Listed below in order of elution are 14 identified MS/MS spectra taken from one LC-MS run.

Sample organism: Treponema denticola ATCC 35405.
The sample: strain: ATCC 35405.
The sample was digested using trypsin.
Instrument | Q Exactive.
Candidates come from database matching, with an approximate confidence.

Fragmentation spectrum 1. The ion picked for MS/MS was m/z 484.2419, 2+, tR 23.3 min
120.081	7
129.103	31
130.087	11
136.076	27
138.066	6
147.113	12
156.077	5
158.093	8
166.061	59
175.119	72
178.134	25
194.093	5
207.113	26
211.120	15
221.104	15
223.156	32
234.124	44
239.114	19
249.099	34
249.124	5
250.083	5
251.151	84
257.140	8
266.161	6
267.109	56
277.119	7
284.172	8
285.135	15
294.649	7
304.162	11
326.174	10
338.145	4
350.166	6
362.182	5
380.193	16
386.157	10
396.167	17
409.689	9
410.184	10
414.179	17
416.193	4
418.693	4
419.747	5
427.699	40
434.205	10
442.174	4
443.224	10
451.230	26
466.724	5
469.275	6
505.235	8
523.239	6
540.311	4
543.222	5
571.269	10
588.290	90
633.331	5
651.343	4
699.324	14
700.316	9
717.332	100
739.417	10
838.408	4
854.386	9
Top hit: LHEHFER (99%)
Modified residues: none
Error: +2.2 ppm
Protein match: TPR domain protein (TDE_0430, Q73QL3)
Protein's organism: Treponema denticola
Order taken from the database: none
Peak labels: 120.081 -> imm. F, 158.093 -> y1-NH3, 175.119 -> y1, 223.156 -> a2, 239.114 -> int HE-CO, 249.099 -> int HE-H2O, 249.124 -> int FE-CO, 251.151 -> b2, 257.140 -> int HF-CO, 267.109 -> int HE, 277.119 -> int FE, 285.135 -> int HF, 294.649 -> y4^2, 304.162 -> y2, 350.166 -> y5-H2O^2, 362.182 -> b3-H2O, 380.193 -> b3, 396.167 -> int EHF-H2O, 414.179 -> int EHF, 418.693 -> y6-H2O^2, 427.699 -> y6^2, 434.205 -> y3-NH3, 451.230 -> y3, 543.222 -> int EHFE, 571.269 -> y4-NH3, 588.290 -> y4, 699.324 -> y5-H2O, 717.332 -> y5, 854.386 -> y6

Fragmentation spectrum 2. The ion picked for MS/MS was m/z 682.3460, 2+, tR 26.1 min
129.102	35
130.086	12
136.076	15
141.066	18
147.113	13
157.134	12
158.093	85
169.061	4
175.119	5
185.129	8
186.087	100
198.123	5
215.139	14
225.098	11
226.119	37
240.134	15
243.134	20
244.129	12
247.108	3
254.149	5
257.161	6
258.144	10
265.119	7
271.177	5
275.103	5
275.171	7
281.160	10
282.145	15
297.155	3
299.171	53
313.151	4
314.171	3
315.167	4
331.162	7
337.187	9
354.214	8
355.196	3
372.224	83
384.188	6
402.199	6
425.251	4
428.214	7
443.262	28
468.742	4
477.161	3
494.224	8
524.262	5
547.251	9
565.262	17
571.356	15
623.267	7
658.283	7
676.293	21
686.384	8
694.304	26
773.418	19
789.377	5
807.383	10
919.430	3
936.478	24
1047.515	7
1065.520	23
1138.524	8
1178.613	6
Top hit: NAIEYSDKAPQK (99%)
Modified residues: none
Error: -0.4 ppm
Protein match: thymidine phosphorylase (pdp, Q73KM6)
Protein's organism: Treponema denticola
Order taken from the database: N1-A2
Peak labels: 129.102 -> y1-H2O, 130.086 -> y1-NH3, 136.076 -> imm. Y, 147.113 -> y1, 157.134 -> int AI-CO, 158.093 -> a2, 169.061 -> b2-NH3, 185.129 -> int AI, 186.087 -> b2, 198.123 -> int PQ-CO, 215.139 -> int IE-CO, 226.119 -> int PQ, 243.134 -> int IE, 244.129 -> int DK, 257.161 -> y2-H2O, 258.144 -> y2-NH3, 271.177 -> a3, 275.171 -> y2, 281.160 -> b3-H2O, 282.145 -> b3-NH3, 297.155 -> int APQ, 299.171 -> b3, 313.151 -> int SDK-H2O, 314.171 -> int AIE, 315.167 -> int DKA, 331.162 -> int SDK, 354.214 -> y3-H2O, 355.196 -> y3-NH3, 372.224 -> y3, 402.199 -> int SDKA, 425.251 -> y4-H2O, 428.214 -> b4, 443.262 -> y4, 468.742 -> y8^2, 494.224 -> int YSDK, 524.262 -> y9-H2O^2, 571.356 -> y5, 686.384 -> y6, 773.418 -> y7, 936.478 -> y8, 1047.515 -> y9-H2O, 1065.520 -> y9, 1178.613 -> y10

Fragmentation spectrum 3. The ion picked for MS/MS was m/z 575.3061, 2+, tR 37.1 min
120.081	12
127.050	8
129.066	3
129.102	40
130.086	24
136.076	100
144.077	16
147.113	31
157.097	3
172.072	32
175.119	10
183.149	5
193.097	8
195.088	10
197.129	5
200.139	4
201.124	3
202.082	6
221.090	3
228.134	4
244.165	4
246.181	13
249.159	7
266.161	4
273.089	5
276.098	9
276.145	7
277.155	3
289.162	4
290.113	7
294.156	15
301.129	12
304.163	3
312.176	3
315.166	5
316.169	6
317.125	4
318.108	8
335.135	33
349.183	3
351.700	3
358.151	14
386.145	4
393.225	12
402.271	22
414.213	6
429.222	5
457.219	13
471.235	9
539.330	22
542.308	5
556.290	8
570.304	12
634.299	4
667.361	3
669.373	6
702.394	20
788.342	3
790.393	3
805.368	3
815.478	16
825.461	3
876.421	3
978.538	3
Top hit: NGYLYHGVVK (99%)
Modified residues: none
Error: -0.2 ppm
Protein match: Large ribosomal subunit protein uL18 (rplR, Q73PL6)
Protein's organism: Treponema denticola
Order taken from the database: N1-G2
Peak labels: 129.102 -> y1-H2O, 130.086 -> y1-NH3, 136.076 -> imm. Y, 144.077 -> a2, 147.113 -> y1, 157.097 -> int GV, 172.072 -> b2, 193.097 -> int GY-CO, 195.088 -> int HG, 221.090 -> int GY, 246.181 -> y2, 249.159 -> int YL-CO, 277.155 -> int YL, 294.156 -> int HGV, 301.129 -> int YH, 317.125 -> b3-H2O, 318.108 -> b3-NH3, 335.135 -> b3, 351.700 -> y6^2, 358.151 -> int YHG, 393.225 -> int HGVV, 402.271 -> y4, 414.213 -> int LYH, 457.219 -> int YHGV, 471.235 -> int LYHG, 539.330 -> y5, 702.394 -> y6, 788.342 -> b7-NH3, 805.368 -> b7, 815.478 -> y7, 978.538 -> y8

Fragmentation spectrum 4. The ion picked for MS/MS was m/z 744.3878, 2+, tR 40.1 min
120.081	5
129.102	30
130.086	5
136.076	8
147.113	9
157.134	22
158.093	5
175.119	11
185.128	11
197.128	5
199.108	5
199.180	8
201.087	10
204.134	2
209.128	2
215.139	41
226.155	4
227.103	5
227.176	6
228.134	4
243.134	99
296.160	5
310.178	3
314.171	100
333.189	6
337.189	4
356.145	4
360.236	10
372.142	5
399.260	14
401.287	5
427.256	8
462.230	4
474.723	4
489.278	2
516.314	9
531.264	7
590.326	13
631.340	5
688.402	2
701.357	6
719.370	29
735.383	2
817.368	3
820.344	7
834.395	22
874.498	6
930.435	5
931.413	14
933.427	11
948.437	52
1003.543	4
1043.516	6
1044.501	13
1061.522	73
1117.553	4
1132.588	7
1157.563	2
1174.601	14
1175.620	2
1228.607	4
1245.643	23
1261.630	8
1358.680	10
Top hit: LEAILNDETERGK (99%)
Modified residues: none
Error: -1.1 ppm
Protein match: Rhodanese-like domain protein (TDE_2591, Q73K26)
Protein's organism: Treponema denticola
Order taken from the database: L1-E2
Peak labels: 129.102 -> y1-H2O, 130.086 -> y1-NH3, 147.113 -> y1, 157.134 -> int AI-CO, 185.128 -> int AI, 199.180 -> int IL-CO, 201.087 -> int EA, 204.134 -> y2, 215.139 -> a2, 227.176 -> int IL, 228.134 -> int LN, 243.134 -> b2, 296.160 -> b3-H2O, 314.171 -> b3, 360.236 -> y3, 399.260 -> a4, 427.256 -> b4, 474.723 -> y8^2, 489.278 -> y4, 531.264 -> y9^2, 590.326 -> y5, 701.357 -> y6-H2O, 719.370 -> y6, 735.383 -> prec-H2O^2, 817.368 -> y7-NH3, 834.395 -> y7, 930.435 -> y8-H2O, 931.413 -> y8-NH3, 948.437 -> y8, 1043.516 -> y9-H2O, 1044.501 -> y9-NH3, 1061.522 -> y9, 1174.601 -> y10, 1228.607 -> y11-NH3, 1245.643 -> y11

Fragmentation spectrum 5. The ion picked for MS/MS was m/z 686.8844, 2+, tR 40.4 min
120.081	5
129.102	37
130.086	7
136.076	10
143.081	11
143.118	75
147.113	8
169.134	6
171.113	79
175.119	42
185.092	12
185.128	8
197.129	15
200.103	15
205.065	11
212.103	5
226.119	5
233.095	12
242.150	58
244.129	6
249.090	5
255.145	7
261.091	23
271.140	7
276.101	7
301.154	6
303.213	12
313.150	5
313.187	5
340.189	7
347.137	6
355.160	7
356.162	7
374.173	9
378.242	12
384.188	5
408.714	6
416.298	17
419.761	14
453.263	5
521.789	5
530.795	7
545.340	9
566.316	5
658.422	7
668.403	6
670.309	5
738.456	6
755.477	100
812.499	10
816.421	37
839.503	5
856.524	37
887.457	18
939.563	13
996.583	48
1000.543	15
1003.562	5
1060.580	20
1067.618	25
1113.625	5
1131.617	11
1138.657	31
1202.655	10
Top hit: AVAAGM[Oxidation]TPLELKR (99%)
Modified residues: oxidation on M6
Error: -0.1 ppm
Protein match: Chaperonin GroEL (groEL, Q73NH7)
Protein's organism: Treponema denticola
Order taken from the database: A1-V2
Peak labels: 143.081 -> int AA, 143.118 -> a2, 171.113 -> b2, 175.119 -> y1, 200.103 -> int AAG, 205.065 -> int GM[Oxidation], 242.150 -> b3, 249.090 -> int M[Oxidation]T, 276.101 -> int AGM[Oxidation], 303.213 -> y2, 313.187 -> b4, 340.189 -> int PLE, 347.137 -> int AAGM[Oxidation], 378.242 -> y6^2, 416.298 -> y3, 419.761 -> y7-H2O^2, 521.789 -> y9-H2O^2, 530.795 -> y9^2, 545.340 -> y4, 566.316 -> y10^2, 658.422 -> y5, 738.456 -> y6-NH3, 755.477 -> y6, 839.503 -> y7-NH3, 856.524 -> y7, 939.563 -> y8-CH4SO, 996.583 -> y9-CH4SO, 1003.562 -> y8, 1060.580 -> y9, 1067.618 -> y10-CH4SO, 1131.617 -> y10, 1138.657 -> y11-CH4SO, 1202.655 -> y11

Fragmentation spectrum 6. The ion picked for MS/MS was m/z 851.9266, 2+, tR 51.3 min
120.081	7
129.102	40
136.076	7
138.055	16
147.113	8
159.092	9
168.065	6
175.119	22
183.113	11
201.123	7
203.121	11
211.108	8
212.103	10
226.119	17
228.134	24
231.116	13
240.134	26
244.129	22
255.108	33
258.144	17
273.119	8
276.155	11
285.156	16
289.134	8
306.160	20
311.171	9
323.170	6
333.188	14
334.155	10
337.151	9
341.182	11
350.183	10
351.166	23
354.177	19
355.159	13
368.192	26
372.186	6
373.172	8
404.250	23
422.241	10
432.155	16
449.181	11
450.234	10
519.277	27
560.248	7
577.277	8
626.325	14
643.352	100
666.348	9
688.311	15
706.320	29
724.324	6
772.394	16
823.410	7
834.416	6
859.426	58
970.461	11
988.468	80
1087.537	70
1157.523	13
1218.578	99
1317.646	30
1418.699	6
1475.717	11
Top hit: LNGTVMVESEPNVGTR (99%)
Modified residues: none
Error: +1.8 ppm
Protein match: Chemotaxis protein CheA (cheA, F7IW68)
Protein's organism: Treponema denticola
Order taken from the database: L1-N2, P11-V13, G14-T15
Peak labels: 175.119 -> y1, 183.113 -> int TV-H2O, 201.123 -> int TV, 203.121 -> int VM-CO, 211.108 -> b2-NH3, 212.103 -> int PN, 228.134 -> b2, 231.116 -> int VM, 240.134 -> int GTV-H2O, 255.108 -> int NGT-H2O, 258.144 -> int GTV, 273.119 -> int NGT, 285.156 -> b3, 311.171 -> int PNV, 333.188 -> y3, 368.192 -> b4-H2O, 372.186 -> int NGTV, 626.325 -> y6-NH3, 643.352 -> y6, 772.394 -> y7, 859.426 -> y8, 970.461 -> y9-H2O, 988.468 -> y9, 1087.537 -> y10, 1218.578 -> y11, 1317.646 -> y12, 1418.699 -> y13, 1475.717 -> y14

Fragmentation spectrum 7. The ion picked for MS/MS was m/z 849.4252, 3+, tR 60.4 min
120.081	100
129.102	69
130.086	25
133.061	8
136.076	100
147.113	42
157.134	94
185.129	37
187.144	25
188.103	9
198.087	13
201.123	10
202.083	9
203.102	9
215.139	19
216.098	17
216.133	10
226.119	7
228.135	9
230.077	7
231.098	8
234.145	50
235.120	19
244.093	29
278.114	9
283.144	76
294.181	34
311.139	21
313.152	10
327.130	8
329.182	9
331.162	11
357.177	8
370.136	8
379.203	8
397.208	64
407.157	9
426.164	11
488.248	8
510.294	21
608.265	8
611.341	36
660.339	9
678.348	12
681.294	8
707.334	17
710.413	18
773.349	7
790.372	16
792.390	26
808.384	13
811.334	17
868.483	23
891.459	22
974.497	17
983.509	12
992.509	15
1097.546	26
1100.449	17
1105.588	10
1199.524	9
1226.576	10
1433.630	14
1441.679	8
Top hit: AISDKYNVTINTENDGTVTIYSK (99%)
Modified residues: none
Error: -0.4 ppm
Protein match: Polyribonucleotide nucleotidyltransferase (pnp, Q73NW1)
Protein's organism: Treponema denticola
Order taken from the database: A1-I2, S3-Y6, N11-E13, G16-T17
Peak labels: 129.102 -> y1-H2O, 130.086 -> y1-NH3, 136.076 -> imm. Y, 147.113 -> y1, 157.134 -> a2, 185.129 -> b2, 187.144 -> int TI-CO, 188.103 -> int NT-CO, 198.087 -> int NT-H2O, 201.123 -> int IS, 202.083 -> int ND-CO, 203.102 -> int TE-CO, 215.139 -> int TI, 216.098 -> int NT, 216.133 -> y2-H2O, 228.135 -> int IN, 230.077 -> int ND, 231.098 -> int TE, 234.145 -> y2, 244.093 -> int EN, 278.114 -> int YN, 329.182 -> int TIN, 331.162 -> b6-NH3^2, 379.203 -> y3-H2O, 397.208 -> y3, 488.248 -> b9-NH3^2, 510.294 -> y4, 611.341 -> y5, 660.339 -> b6-H2O, 678.348 -> b6, 710.413 -> y6, 792.390 -> b7, 868.483 -> y8, 891.459 -> b8, 974.497 -> b9-H2O, 983.509 -> y9, 992.509 -> b9, 1097.546 -> y10, 1105.588 -> b10, 1441.679 -> y13

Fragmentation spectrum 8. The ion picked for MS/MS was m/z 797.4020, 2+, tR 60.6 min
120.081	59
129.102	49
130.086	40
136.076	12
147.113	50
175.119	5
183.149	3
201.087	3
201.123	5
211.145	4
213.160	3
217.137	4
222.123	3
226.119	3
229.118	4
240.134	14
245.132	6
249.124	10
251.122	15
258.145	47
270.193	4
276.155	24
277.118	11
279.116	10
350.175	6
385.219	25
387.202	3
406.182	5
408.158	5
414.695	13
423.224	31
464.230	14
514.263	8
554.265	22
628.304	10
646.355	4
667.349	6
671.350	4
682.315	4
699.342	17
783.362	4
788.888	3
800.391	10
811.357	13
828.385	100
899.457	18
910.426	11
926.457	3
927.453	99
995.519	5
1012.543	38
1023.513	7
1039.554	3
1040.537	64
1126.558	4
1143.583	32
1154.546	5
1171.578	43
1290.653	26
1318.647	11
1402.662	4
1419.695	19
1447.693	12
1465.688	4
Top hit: RLDENAEVIMFEK (99%)
Modified residues: none
Error: +1.6 ppm
Protein match: Coenzyme A disulfide reductase, putative (TDE_0153, Q73RD6)
Protein's organism: Treponema denticola
Order taken from the database: R1-L2
Peak labels: 120.081 -> imm. F, 129.102 -> y1-H2O, 130.086 -> y1-NH3, 147.113 -> y1, 201.087 -> int AE, 201.123 -> int LD-CO, 213.160 -> int VI, 217.137 -> int IM-CO, 229.118 -> int LD, 245.132 -> int IM, 249.124 -> int FE-CO, 251.122 -> int MF-CO, 258.145 -> y2-H2O, 270.193 -> b2, 276.155 -> y2, 277.118 -> int FE, 279.116 -> int MF, 350.175 -> b6^2, 385.219 -> b3, 406.182 -> b7-NH3^2, 408.158 -> int MFE, 414.695 -> b7^2, 423.224 -> y3, 464.230 -> b8^2, 514.263 -> b4, 554.265 -> y4, 628.304 -> b5, 667.349 -> y5, 671.350 -> a6, 682.315 -> b6-NH3, 699.342 -> b6, 788.888 -> prec-NH3^2, 800.391 -> a7, 811.357 -> b7-NH3, 828.385 -> b7, 899.457 -> a8, 910.426 -> b8-NH3, 927.453 -> b8, 1012.543 -> a9, 1023.513 -> b9-NH3, 1040.537 -> b9, 1143.583 -> a10, 1154.546 -> b10-NH3, 1171.578 -> b10, 1290.653 -> a11, 1318.647 -> b11, 1419.695 -> y12-H2O, 1447.693 -> b12

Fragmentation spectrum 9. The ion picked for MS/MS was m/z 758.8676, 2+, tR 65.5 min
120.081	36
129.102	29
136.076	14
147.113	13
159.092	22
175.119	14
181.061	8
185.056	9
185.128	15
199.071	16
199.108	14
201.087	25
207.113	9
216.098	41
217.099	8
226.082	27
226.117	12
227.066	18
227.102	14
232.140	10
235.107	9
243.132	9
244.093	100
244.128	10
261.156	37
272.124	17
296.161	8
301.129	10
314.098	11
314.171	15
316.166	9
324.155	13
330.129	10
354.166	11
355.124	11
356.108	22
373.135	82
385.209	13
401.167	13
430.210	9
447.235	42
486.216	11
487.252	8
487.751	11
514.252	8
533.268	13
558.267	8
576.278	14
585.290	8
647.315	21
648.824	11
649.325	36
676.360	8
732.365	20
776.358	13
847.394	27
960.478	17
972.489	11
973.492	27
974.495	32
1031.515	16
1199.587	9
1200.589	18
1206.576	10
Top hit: NEELALAEAEWNK (99%)
Modified residues: none
Error: +0.1 ppm
Protein match: Transketolase (tkt, Q73N48)
Protein's organism: Treponema denticola
Order taken from the database: N1-E2
Peak labels: 129.102 -> y1-H2O, 147.113 -> y1, 159.092 -> imm. W, 185.128 -> int LA, 201.087 -> int AE, 216.098 -> a2, 217.099 -> a2 isotope, 226.082 -> b2-H2O, 227.066 -> b2-NH3, 243.132 -> int EL, 244.093 -> b2, 244.128 -> y2-NH3, 261.156 -> y2, 272.124 -> int AEA, 296.161 -> int ELA-H2O, 301.129 -> int WN, 314.171 -> int ELA, 330.129 -> int EAE, 355.124 -> b3-H2O, 356.108 -> b3-NH3, 373.135 -> b3, 385.209 -> int ALAE, 401.167 -> int AEAE, 430.210 -> y3-NH3, 447.235 -> y3, 486.216 -> b4, 558.267 -> y4-H2O, 576.278 -> y4, 647.315 -> y5, 776.358 -> y6, 847.394 -> y7, 960.478 -> y8, 1031.515 -> y9

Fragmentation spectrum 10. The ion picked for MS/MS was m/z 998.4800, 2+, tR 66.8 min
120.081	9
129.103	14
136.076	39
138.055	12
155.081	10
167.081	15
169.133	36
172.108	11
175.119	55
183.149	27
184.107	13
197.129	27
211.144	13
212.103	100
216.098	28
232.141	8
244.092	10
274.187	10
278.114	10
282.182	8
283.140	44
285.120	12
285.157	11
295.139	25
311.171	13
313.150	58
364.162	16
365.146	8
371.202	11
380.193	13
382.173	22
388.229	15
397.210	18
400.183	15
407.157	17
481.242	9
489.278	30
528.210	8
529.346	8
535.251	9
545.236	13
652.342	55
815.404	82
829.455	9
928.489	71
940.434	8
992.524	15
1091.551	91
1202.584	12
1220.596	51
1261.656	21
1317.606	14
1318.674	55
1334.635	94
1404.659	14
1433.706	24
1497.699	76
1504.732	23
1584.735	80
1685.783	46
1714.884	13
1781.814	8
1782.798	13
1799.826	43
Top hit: VPNTSYNEYLYYTNVR (99%)
Modified residues: none
Error: +4.0 ppm
Protein match: HAMP domain protein (TDE_2115, Q73KV2)
Protein's organism: Treponema denticola
Order taken from the database: V1-P2
Peak labels: 136.076 -> imm. Y, 169.133 -> a2, 175.119 -> y1, 184.107 -> int PN-CO, 197.129 -> b2, 212.103 -> int PN, 216.098 -> int NT, 244.092 -> int NE, 274.187 -> y2, 278.114 -> int YN, 295.139 -> int PNT-H2O, 311.171 -> b3, 313.150 -> int PNT, 365.146 -> int SYN, 371.202 -> y3-NH3, 388.229 -> y3, 400.183 -> int PNTS, 407.157 -> int YNE, 481.242 -> b5-H2O, 489.278 -> y4, 652.342 -> y5, 815.404 -> y6, 928.489 -> y7, 940.434 -> y15-NH3^2, 1091.551 -> y8, 1202.584 -> y9-H2O, 1220.596 -> y9, 1317.606 -> y10-NH3, 1334.635 -> y10, 1497.699 -> y11, 1584.735 -> y12, 1685.783 -> y13, 1781.814 -> y14-H2O, 1782.798 -> y14-NH3, 1799.826 -> y14

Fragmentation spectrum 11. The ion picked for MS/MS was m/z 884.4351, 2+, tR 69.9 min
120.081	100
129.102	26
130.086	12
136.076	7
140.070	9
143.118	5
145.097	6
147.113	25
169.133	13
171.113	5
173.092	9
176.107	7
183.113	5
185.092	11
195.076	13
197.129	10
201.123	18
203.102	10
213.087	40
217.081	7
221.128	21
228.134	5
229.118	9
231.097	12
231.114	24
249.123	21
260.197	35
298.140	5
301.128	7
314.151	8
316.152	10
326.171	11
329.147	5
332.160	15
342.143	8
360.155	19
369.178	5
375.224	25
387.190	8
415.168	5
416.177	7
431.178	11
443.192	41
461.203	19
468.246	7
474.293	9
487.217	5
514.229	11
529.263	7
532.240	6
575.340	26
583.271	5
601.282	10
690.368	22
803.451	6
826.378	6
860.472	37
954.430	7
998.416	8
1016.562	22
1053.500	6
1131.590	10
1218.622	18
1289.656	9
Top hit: ETFTASDGVGIDTVDLK (99%)
Modified residues: none
Error: -1.0 ppm
Protein match: Conserved domain protein (TDE_1615, Q73M94)
Protein's organism: Treponema denticola
Order taken from the database: E1-T2, F3-T4, G8-V9
Peak labels: 120.081 -> imm. F, 129.102 -> y1-H2O, 130.086 -> y1-NH3, 143.118 -> int GI-CO, 145.097 -> int TA-CO, 147.113 -> y1, 171.113 -> int GI, 173.092 -> int TA, 183.113 -> int TV-H2O, 201.123 -> int TV, 203.102 -> a2, 213.087 -> b2-H2O, 217.081 -> int DT, 221.128 -> int TF-CO, 229.118 -> int ID, 231.097 -> b2, 231.114 -> int TF-H2O, 249.123 -> int TF, 260.197 -> y2, 298.140 -> int DTV-H2O, 316.152 -> int DTV, 329.147 -> int DGVG, 360.155 -> b3-H2O, 375.224 -> y3, 387.190 -> int GIDT, 431.178 -> int DTVD, 461.203 -> b4-H2O, 474.293 -> y4, 532.240 -> b5-H2O, 575.340 -> y5, 690.368 -> y6, 803.451 -> y7, 860.472 -> y8, 1016.562 -> y10, 1131.590 -> y11, 1218.622 -> y12, 1289.656 -> y13

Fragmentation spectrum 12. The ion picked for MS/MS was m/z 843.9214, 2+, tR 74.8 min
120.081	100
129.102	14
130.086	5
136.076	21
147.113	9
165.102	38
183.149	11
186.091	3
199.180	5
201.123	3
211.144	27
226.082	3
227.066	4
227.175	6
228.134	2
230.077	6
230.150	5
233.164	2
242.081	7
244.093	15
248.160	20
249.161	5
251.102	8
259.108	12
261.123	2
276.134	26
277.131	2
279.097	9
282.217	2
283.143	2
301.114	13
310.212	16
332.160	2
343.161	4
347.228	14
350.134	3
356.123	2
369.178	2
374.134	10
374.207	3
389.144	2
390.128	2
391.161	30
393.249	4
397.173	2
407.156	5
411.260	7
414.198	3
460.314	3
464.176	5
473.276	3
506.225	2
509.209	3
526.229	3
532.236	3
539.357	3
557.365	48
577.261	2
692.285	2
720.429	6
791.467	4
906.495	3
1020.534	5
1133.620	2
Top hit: FQDYLNDAYPLVTK (99%)
Modified residues: none
Error: -1.1 ppm
Protein match: Peptidase, M20/M25/M40 family (TDE_0450, Q73QJ3)
Protein's organism: Treponema denticola
Order taken from the database: F1-Q2
Peak labels: 120.081 -> imm. F, 129.102 -> y1-H2O, 130.086 -> y1-NH3, 136.076 -> imm. Y, 147.113 -> y1, 183.149 -> int PL-CO, 201.123 -> int VT, 211.144 -> int PL, 228.134 -> int LN, 230.077 -> int ND, 230.150 -> y2-H2O, 244.093 -> int QD, 248.160 -> y2, 251.102 -> int DY-CO, 259.108 -> b2-NH3, 261.123 -> int YP, 276.134 -> b2, 279.097 -> int DY, 301.114 -> int NDA, 310.212 -> int PLV, 332.160 -> int AYP, 343.161 -> int LND, 347.228 -> y3, 350.134 -> int DAY, 374.134 -> b3-NH3, 374.207 -> int YPL, 391.161 -> b3, 407.156 -> int QDY, 411.260 -> int PLVT, 414.198 -> int LNDA, 460.314 -> y4, 464.176 -> int NDAY, 473.276 -> int YPLV, 506.225 -> int DYLN, 539.357 -> y5-H2O, 557.365 -> y5, 720.429 -> y6, 791.467 -> y7, 906.495 -> y8, 1020.534 -> y9, 1133.620 -> y10

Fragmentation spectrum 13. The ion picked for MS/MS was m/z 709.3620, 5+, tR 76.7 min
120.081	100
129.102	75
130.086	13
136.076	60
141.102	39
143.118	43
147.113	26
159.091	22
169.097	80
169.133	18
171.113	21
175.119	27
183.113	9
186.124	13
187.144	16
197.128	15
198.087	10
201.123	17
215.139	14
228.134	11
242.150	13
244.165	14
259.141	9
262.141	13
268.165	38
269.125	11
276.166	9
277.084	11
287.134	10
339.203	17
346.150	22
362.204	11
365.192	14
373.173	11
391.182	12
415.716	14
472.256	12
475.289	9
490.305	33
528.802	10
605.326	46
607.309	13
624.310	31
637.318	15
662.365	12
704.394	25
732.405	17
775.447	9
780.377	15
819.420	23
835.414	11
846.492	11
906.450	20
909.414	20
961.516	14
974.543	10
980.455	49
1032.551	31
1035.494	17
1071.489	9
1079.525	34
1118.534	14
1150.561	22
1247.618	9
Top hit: INHQVHTILFGKDELLQNFIM[Oxidation]ESDVDTITR (90%)
Modified residues: oxidation on M21
Error: -3.9 ppm
Protein match: Transcription elongation factor GreA (greA, Q73J81)
Protein's organism: Treponema denticola
Order taken from the database: I1-N2, Q4-T7, F10-M21, D26-I28
Peak labels: 120.081 -> imm. F, 175.119 -> y1, 186.124 -> y3-H2O^2, 228.134 -> b2, 259.141 -> y2-NH3, 276.166 -> y2, 365.192 -> b3, 373.173 -> int KDE, 415.716 -> b7^2, 472.256 -> b8^2, 475.289 -> int TILF, 528.802 -> b9^2, 605.326 -> y5, 704.394 -> y6, 819.420 -> y7, 906.450 -> y8, 1035.494 -> y9, 1118.534 -> y10-CH4SO

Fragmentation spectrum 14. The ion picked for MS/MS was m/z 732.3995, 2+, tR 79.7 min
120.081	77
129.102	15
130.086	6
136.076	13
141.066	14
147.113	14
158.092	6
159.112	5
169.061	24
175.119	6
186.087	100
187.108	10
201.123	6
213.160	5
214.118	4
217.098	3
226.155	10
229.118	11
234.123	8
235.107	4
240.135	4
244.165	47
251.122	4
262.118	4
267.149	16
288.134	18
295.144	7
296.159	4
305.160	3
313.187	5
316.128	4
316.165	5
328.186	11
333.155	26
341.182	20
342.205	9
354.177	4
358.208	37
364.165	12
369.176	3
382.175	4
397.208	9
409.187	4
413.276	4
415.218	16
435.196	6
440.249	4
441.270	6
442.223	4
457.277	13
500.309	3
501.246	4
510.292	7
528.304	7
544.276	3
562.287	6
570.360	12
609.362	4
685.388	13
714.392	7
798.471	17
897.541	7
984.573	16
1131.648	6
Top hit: ANFFSVLDIVNPK (99%)
Modified residues: none
Error: +1.7 ppm
Protein match: Uncharacterized protein (TDE_0467, Q73QH6)
Protein's organism: Treponema denticola
Order taken from the database: A1-N2
Peak labels: 120.081 -> imm. F, 129.102 -> y1-H2O, 130.086 -> y1-NH3, 147.113 -> y1, 158.092 -> a2, 159.112 -> int SV-CO, 169.061 -> b2-NH3, 186.087 -> b2, 187.108 -> int SV, 201.123 -> int LD-CO, 213.160 -> int VL, 214.118 -> int VN, 217.098 -> int FS-H2O, 226.155 -> y2-H2O, 229.118 -> int LD, 234.123 -> int NF-CO, 235.107 -> int FS, 244.165 -> y2, 262.118 -> int NF, 267.149 -> int FF-CO, 295.144 -> int FF, 305.160 -> a3, 316.128 -> b3-NH3, 328.186 -> int VLD, 333.155 -> b3, 341.182 -> y3-NH3, 342.205 -> int LDI, 358.208 -> y3, 364.165 -> int FFS-H2O, 382.175 -> int FFS, 409.187 -> int NFF, 415.218 -> int SVLD, 440.249 -> y4-NH3, 441.270 -> int VLDI, 457.277 -> y4, 570.360 -> y5, 685.388 -> y6, 798.471 -> y7, 897.541 -> y8, 984.573 -> y9, 1131.648 -> y10